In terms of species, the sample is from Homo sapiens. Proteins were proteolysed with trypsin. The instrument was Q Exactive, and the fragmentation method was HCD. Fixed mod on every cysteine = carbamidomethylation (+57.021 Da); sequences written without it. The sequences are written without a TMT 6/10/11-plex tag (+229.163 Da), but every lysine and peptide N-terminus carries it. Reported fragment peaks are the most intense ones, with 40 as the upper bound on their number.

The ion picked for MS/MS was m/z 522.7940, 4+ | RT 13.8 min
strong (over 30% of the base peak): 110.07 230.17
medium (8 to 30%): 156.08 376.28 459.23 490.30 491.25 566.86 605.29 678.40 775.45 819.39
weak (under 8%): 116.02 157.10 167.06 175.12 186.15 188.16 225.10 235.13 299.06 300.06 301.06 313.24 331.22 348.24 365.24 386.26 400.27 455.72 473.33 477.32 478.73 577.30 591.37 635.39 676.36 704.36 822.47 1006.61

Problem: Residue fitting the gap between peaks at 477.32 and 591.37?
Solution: A difference of 114.05 is observed; it matches asparagine (N), residue mass 114.04.

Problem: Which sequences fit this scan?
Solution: TCNVDHKPSNTK
Conf.: 99%

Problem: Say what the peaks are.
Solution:
110.07  immonium H
230.17  cleaved tag
331.22  b(1)
376.28  y(1)
477.32  y(2)
478.73  b(6)^2+
491.25  b(2)
566.86  y(6)^2+
577.30  a(3)
591.37  y(3)
605.29  b(3)
635.39  y(7)^2+
676.36  a(4)
678.40  y(4)
704.36  b(4)
775.45  y(5)
819.39  b(5)

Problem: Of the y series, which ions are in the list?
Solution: y1, y2, y3, y4, y5, y6 and y7.

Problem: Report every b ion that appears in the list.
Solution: b1, b2, b3, b4, b5 and b6.

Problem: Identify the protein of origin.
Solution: Immunoglobulin heavy constant gamma 2 (IGHG2, P01859), residues 82 to 93 (other genes whose proteins hold it: 1).

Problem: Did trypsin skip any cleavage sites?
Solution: No site was missed.